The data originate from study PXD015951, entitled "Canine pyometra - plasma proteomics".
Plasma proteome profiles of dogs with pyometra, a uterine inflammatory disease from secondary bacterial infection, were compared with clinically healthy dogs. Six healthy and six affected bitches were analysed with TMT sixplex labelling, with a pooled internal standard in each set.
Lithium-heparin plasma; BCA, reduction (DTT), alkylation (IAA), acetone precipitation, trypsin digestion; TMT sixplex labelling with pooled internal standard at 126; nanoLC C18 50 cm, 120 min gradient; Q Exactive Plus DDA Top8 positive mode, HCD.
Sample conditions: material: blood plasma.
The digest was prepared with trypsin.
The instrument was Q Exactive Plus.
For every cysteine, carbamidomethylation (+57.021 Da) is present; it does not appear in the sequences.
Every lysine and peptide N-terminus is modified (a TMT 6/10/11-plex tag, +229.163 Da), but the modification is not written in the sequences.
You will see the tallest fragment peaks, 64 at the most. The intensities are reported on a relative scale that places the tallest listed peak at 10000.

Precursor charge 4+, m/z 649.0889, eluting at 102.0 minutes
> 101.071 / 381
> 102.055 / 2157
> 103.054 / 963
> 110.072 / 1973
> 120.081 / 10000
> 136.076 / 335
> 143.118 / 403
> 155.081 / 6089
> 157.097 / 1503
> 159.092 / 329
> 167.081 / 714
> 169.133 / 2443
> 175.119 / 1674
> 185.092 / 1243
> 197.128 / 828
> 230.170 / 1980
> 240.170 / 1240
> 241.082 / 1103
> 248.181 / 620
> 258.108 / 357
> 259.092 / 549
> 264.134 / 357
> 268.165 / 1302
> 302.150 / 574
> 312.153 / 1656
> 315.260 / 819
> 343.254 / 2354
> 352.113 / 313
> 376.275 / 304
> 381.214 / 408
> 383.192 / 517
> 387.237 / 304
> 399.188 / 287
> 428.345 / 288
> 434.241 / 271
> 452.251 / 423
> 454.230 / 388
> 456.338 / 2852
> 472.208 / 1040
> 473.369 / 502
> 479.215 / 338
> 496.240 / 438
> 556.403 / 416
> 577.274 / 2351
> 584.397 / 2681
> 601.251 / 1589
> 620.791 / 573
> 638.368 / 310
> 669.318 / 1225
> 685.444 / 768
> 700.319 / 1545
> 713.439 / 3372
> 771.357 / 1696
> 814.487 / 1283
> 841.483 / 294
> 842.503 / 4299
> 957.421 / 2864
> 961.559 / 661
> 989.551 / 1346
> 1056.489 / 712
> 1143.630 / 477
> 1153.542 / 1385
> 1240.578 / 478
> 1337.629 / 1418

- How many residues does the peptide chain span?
  It has 21 residues.

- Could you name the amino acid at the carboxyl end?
  Residue: arginine (R).

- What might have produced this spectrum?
  LLQEEFPGIPSPVDAAVECHR - confident

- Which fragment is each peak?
  101.071 -> Imm-Q | 102.055 -> Imm-E | 110.072 -> Imm-H | 120.081 -> Imm-F | 155.081 -> internal-PG | 157.097 -> internal-PS-CO | 167.081 -> internal-PS-H2O | 169.133 -> internal-PV-CO | 175.119 -> y1 | 185.092 -> internal-PS | 197.128 -> internal-PV | 230.170 -> intact tag | 241.082 -> internal-EE-H2O | 258.108 -> internal-QE | 259.092 -> internal-EE | 268.165 -> internal-PGI | 302.150 -> internal-FPG | 312.153 -> internal-PVD | 315.260 -> a1 | 343.254 -> b1 | 381.214 -> internal-PSPV | 383.192 -> internal-PVDA | 399.188 -> internal-SPVD | 428.345 -> a2 | 452.251 -> internal-PGIPS | 454.230 -> internal-PVDAA | 456.338 -> b2 | 472.208 -> y3 | 479.215 -> y8^2+ | 496.240 -> internal-PSPVD | 556.403 -> a3 | 577.274 -> y10^2+ | 584.397 -> b3 | 601.251 -> y4 | 620.791 -> y11^2+ | 669.318 -> y12^2+ | 685.444 -> a4 | 700.319 -> y5 | 713.439 -> b4 | 771.357 -> y6 | 957.421 -> y8 | 961.559 -> a6 | 989.551 -> b6 | 1056.489 -> y9 | 1143.630 -> b8 | 1153.542 -> y10 | 1240.578 -> y11 | 1337.629 -> y12

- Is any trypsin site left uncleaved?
  Missed cleavages: none.

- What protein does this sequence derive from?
  Hemopexin (HPX, A0A8C0T7L3), residues 127 to 147 (shared; other genes: 1).

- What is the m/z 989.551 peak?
  The peak at m/z 989.551 is the ion b6, which here means the first 6 residues (LLQEEF), charge 1+.